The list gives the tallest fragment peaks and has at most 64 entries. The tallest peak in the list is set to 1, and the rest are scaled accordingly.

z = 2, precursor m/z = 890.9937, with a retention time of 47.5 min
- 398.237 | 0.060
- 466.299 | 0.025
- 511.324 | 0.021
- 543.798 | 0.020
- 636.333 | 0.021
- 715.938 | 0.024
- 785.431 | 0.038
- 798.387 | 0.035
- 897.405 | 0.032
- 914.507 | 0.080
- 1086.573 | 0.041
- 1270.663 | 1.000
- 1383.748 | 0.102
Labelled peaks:
y6: 785.431
y9: 1086.573
y9++: 543.798
y11: 1270.663
y12: 1383.748
b4: 398.237
b5: 511.324
Top hit: ANVLLPSPGFPWDLVR (prob. 90%)
Modified residues: none; Calculated mass: 1779.9672 Da; Error: +3.2 ppm; Bond coverage: 4 of 15

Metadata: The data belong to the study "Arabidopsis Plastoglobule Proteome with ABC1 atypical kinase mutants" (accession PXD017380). Sampled organism(s): Arabidopsis thaliana. Conditions of this sample: strain: Col-0; time: 2.5 weeks growth; medium: soil, 16 hour photoperiod. Proteolysis was carried out with trypsin. Tandem mass spectra were obtained on Q Exactive.